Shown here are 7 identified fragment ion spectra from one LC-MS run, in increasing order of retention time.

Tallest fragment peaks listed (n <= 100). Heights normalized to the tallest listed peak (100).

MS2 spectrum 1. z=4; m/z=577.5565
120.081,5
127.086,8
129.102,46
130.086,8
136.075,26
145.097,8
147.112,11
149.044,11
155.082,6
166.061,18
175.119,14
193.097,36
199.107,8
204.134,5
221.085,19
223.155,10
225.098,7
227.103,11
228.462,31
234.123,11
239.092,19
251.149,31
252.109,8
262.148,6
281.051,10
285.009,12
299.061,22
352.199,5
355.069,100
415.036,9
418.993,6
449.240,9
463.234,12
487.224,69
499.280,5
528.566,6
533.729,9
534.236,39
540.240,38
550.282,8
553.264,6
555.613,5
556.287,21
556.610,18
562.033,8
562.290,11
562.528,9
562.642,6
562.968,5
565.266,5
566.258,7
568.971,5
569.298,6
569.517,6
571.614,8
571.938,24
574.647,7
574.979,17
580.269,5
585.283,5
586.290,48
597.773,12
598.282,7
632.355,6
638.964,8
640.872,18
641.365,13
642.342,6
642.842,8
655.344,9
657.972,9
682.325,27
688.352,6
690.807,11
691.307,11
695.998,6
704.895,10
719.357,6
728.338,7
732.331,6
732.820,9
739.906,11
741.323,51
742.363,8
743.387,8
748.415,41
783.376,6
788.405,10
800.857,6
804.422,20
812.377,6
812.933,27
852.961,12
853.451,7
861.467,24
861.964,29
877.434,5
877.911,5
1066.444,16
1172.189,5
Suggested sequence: RNTDVPESQQNFHRPVKVR, 90%
PTMs: none | Calculated mass: 2306.1992 Da | Taxon: Homo sapiens | Precursor neutral mass: 2306.197 Da
Interpreted peaks:
- 175.119: y1 +R
- 640.872: y10++
- 704.895: y11++ +Q
- 748.415: y12++ +S
- 499.280: y12+++
- 812.933: y13++ +E
- 861.467: y14++ +P
- 574.647: y14+++
- 487.224: b4
- 586.290: b5 +V
- 812.377: b7 +PE
- 632.355: y10-NH3++
- 739.906: y12-NH3++
- 804.422: y13-NH3++
- 852.961: y14-NH3++
- 120.081: imm(F)
- 861.964: y14++ isotope

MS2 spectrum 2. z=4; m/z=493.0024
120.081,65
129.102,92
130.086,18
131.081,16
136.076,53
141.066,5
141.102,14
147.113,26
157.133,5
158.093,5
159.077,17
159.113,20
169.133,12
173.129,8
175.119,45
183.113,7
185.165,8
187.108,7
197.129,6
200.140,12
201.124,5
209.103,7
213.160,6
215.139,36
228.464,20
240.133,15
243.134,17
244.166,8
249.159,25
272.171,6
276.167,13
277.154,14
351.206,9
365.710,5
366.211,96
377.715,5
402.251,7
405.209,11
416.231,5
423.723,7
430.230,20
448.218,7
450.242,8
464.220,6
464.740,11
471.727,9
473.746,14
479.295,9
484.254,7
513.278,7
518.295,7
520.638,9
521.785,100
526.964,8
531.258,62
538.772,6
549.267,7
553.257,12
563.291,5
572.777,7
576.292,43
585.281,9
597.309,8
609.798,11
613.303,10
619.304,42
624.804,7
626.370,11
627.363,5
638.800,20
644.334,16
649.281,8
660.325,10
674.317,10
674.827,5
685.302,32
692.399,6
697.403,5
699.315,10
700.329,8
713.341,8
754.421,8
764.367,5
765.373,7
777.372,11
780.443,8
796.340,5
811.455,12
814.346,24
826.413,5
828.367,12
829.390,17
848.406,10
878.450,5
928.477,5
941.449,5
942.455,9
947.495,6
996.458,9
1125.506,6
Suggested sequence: LEFERHDPVDGRITER, 99%
PTMs: none | Calculated mass: 1967.9813 Da | Taxon: Homo sapiens | Precursor neutral mass: 1967.980 Da
Interpreted peaks:
- 175.119: y1 +R
- 405.209: y3 +TE
- 518.295: y4 +I
- 366.211: y6++ +GR
- 423.723: y7++ +D
- 521.785: y9++ +PV
- 484.254: y12+++ +RHD
- 576.292: y14+++ +FE
- 619.304: y15+++ +E
- 243.134: b2 +LE
- 464.220: b7++
- 158.093: y1-NH3
- 928.477: y8-NH3
- 513.278: y9-NH3++
- 215.139: a2
- 120.081: imm(F)

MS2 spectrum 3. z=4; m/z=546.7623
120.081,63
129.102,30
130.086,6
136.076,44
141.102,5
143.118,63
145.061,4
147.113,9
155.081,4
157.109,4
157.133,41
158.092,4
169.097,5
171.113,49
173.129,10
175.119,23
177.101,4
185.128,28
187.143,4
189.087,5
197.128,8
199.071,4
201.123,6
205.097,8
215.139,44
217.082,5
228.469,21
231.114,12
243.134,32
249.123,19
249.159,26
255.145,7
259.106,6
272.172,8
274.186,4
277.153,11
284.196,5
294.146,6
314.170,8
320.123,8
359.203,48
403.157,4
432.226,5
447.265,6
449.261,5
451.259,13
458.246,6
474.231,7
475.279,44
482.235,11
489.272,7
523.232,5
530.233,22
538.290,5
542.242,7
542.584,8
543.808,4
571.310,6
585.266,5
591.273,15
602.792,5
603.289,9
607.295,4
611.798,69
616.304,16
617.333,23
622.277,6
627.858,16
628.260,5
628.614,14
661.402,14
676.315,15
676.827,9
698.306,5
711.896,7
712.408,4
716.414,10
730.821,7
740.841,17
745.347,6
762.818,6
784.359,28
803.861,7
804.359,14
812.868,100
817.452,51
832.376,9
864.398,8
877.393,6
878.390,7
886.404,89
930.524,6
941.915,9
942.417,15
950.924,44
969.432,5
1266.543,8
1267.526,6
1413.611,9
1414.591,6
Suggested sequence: VALEFGSEEPRHSEAADSPR, 99%
PTMs: none | Calculated mass: 2183.0243 Da | Taxon: Homo sapiens | Precursor neutral mass: 2183.020 Da
Interpreted peaks:
- 175.119: y1 +R
- 272.172: y2 +P
- 359.203: y3 +S
- 474.231: y4 +D
- 616.304: y6 +AA
- 745.347: y7 +E
- 832.376: y8 +S
- 969.432: y9 +H
- 611.798: y11++ +PR
- 676.315: y12++ +E
- 740.841: y13++ +E
- 784.359: y14++ +S
- 812.868: y15++ +G
- 542.242: y15+++
- 886.404: y16++ +F
- 591.273: y16+++
- 950.924: y17++ +E
- 171.113: b2 +VA
- 284.196: b3 +L
- 617.333: b6 +EFG
- 676.827: b12++
- 157.109: y1-H2O
- 158.092: y1-NH3
- 255.145: y2-NH3
- 602.792: y11-H2O++
- 603.289: y11-NH3++
- 803.861: y15-H2O++
- 804.359: y15-NH3++
- 877.393: y16-H2O++
- 941.915: y17-H2O++
- 942.417: y17-NH3++
- 143.118: a2
- 145.061: int(GS)
- 157.133: int(AL-CO)
- 177.101: int(FG-CO)
- 185.128: int(AL)
- 189.087: int(SE-CO)
- 199.071: int(SE-H2O)
- 205.097: int(FG)
- 215.139: int(LE-CO)
- 217.082: int(SE)
- 243.134: int(LE)
- 314.170: int(ALE)
- 607.295: int(PRHSE)
- 120.081: imm(F)

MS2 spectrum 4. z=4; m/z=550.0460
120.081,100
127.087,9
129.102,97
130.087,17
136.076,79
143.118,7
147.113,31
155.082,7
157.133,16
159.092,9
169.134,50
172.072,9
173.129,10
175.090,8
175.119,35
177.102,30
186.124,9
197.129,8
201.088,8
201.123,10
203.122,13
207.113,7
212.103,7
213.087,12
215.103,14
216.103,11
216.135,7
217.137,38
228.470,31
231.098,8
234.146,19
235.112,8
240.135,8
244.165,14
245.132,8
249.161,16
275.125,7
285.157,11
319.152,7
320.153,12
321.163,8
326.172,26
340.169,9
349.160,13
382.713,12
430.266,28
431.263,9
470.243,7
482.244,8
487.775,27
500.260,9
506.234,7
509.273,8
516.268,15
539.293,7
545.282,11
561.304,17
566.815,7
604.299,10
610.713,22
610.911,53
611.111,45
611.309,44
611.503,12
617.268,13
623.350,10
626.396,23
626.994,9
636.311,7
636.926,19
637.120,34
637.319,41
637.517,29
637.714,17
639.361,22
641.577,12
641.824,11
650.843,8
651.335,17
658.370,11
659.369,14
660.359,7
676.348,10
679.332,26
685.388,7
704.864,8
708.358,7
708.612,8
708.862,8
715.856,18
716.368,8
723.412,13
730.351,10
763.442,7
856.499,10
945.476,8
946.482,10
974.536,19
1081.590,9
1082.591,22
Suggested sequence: ALHHGYINGLFPNHPVPVSK, 99%
PTMs: none | Calculated mass: 2196.1592 Da | Taxon: Homo sapiens | Precursor neutral mass: 2196.155 Da
Interpreted peaks:
- 147.113: y1 +K
- 234.146: y2 +S
- 430.266: y4 +PV
- 763.442: y7 +HPV
- 974.536: y9 +PN
- 487.775: y9++
- 561.304: y10++ +F
- 516.268: b5
- 679.332: b6 +Y
- 340.169: b6++
- 482.244: b9++ +ING
- 129.102: y1-H2O
- 130.087: y1-NH3
- 216.135: y2-H2O
- 945.476: b9-H2O
- 708.862: b13-H2O++
- 157.133: a2
- 651.335: a6
- 285.157: int(ING)
- 349.160: int(PNH)
- 545.282: int(PNHPV)
- 120.081: imm(F)
- 136.076: imm(Y)

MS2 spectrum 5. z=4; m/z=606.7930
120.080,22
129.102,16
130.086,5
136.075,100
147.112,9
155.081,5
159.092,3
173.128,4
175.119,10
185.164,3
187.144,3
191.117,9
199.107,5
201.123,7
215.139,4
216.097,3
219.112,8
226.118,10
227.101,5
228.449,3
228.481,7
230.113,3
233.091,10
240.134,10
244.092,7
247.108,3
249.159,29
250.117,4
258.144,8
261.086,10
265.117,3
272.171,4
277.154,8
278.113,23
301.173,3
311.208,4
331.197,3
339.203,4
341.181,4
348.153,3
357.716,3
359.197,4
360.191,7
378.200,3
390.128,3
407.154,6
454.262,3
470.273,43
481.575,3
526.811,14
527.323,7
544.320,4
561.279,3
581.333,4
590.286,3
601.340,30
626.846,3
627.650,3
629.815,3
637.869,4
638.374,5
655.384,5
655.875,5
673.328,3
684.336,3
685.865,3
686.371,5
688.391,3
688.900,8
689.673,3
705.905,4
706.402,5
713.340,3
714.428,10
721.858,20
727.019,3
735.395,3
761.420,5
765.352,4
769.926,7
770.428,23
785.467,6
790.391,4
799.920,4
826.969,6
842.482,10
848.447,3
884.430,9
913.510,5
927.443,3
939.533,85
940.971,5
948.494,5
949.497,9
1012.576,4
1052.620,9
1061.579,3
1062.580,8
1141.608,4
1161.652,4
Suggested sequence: MPEWLSTHPSHGNRVEYLDR, 90%
PTMs: none | Calculated mass: 2423.1441 Da | Taxon: Homo sapiens | Precursor neutral mass: 2423.143 Da
Interpreted peaks:
- 175.119: y1 +R
- 561.279: y9++
- 629.815: y10++ +H
- 673.328: y11++ +S
- 721.858: y12++ +P
- 481.575: y12+++
- 790.391: y13++ +H
- 884.430: y15++ +ST
- 940.971: y16++ +L
- 627.650: y16+++
- 689.673: y17+++ +W
- 713.340: y12-NH3++
- 136.075: imm(Y)
- 159.092: imm(W)
Another precursor seems to contribute: YNETGSILPGAIGGSKPR [z=3] - y2 272.171, b2 278.113, b3 407.154, y5 544.320, y6 601.340, y7 714.428, y9 842.482, y10 939.533, y11 1052.620

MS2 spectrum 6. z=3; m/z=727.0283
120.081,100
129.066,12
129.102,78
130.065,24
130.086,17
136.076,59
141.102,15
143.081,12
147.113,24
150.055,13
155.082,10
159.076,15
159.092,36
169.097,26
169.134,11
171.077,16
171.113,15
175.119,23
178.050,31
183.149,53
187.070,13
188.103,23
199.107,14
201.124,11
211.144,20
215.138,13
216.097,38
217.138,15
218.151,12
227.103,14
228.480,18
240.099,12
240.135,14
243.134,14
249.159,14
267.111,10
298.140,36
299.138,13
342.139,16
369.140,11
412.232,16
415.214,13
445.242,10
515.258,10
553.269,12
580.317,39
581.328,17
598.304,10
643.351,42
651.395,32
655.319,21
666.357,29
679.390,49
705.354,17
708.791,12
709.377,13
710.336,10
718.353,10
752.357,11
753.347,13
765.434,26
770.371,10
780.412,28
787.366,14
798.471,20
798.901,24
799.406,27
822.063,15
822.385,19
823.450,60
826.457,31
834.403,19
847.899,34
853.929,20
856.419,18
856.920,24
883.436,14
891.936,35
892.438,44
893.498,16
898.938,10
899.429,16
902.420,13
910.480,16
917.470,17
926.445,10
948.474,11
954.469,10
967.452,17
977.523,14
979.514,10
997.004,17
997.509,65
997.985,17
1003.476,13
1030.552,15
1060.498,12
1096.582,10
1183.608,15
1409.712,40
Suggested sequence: NTSGLPAEPESVSSPPTLHMK, 99%
PTMs: none | Calculated mass: 2178.0627 Da | Taxon: Homo sapiens | Precursor neutral mass: 2178.063 Da
Interpreted peaks:
- 147.113: y1 +K
- 415.214: y3 +HM
- 823.450: y7
- 412.232: y7++
- 910.480: y8 +S
- 997.509: y9 +S
- 1096.582: y10 +V
- 1183.608: y11 +S
- 1409.712: y13 +PE
- 705.354: y13++
- 853.929: y16++ +PAE
- 216.097: b2 +NT
- 770.371: b8
- 129.102: y1-H2O
- 130.086: y1-NH3
- 709.377: y6-NH3
- 979.514: y9-H2O
- 342.139: b4-H2O
- 553.269: b6-NH3
- 752.357: b8-H2O
- 753.347: b8-NH3
- 188.103: a2
- 298.140: int(PAE)

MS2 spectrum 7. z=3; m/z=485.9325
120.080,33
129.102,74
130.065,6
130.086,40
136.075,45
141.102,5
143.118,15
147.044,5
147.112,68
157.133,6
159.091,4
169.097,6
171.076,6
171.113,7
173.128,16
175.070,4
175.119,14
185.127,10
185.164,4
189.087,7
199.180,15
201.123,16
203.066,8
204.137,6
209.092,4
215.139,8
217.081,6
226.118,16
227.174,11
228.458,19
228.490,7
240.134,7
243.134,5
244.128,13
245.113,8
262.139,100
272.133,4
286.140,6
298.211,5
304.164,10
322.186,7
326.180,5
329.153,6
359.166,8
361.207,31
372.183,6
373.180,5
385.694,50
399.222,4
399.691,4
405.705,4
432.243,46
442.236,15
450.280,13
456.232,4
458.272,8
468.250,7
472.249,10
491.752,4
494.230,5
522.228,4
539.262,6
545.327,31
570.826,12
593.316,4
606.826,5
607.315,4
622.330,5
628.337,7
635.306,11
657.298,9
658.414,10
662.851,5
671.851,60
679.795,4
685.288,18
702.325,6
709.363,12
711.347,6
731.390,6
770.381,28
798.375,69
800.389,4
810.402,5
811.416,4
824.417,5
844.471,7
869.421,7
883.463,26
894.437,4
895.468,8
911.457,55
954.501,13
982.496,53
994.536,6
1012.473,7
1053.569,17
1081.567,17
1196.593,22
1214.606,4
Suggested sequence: ISDRYYLLAVDK, 99%
PTMs: none | Calculated mass: 1454.7769 Da | Precursor neutral mass: 1454.776 Da
Interpreted peaks:
- 147.112: y1 +K
- 262.139: y2 +D
- 361.207: y3 +V
- 432.243: y4 +A
- 545.327: y5 +L
- 658.414: y6 +L
- 570.826: y9++ +RYY
- 628.337: y10++ +D
- 671.851: y11++ +S
- 201.123: b2 +IS
- 472.249: b4 +DR
- 635.306: b5 +Y
- 798.375: b6 +Y
- 399.691: b6++
- 911.457: b7 +L
- 456.232: b7++
- 129.102: y1-H2O
- 130.086: y1-NH3
- 244.128: y2-H2O
- 245.113: y2-NH3
- 662.851: y11-H2O++
- 894.437: b7-NH3
- 173.128: a2
- 607.315: a5
- 770.381: a6
- 883.463: a7
- 143.118: int(AV-CO)
- 157.133: int(LA-CO)
- 171.113: int(AV)
- 175.070: int(SD-CO)
- 185.127: int(LA)
- 199.180: int(LL-CO)
- 203.066: int(SD)
- 227.174: int(LL)
- 272.133: int(DR)
- 286.140: int(AVD)
- 298.211: int(LLA)
- 359.166: int(SDR)
- 399.222: int(LAVD)
- 522.228: int(SDRY)
- 136.075: imm(Y)

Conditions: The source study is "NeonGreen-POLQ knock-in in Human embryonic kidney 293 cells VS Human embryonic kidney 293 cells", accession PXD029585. Taxon: Homo sapiens. Pull-down of endogenously NeonGreen-tagged DNA polymerase theta (Polθ) from nuclear extracts of HEK-293T knock-in cells to identify its binding partners, compared with the same beads incubated in extracts of untagged parental HEK cells. The study addresses how Polθ repairs DNA double-strand breaks in mitosis and interacts with homologous recombination proteins; three independent experiments were analysed. Nuclear extracts (5 mg) immunoprecipitated with mNeonGreen-Trap magnetic agarose beads, on-bead trypsin/LysC digestion, C18 StageTip desalting; label-free nanoLC-MS/MS on Orbitrap Exploris 480. Sample conditions: strain: HEK-293T; material: nuclear extract; extract: mNeonGreen-Trap immunoprecipitation. Protease: trypsin. Instrument used: Orbitrap Exploris 480. Fragmentation used: HCD.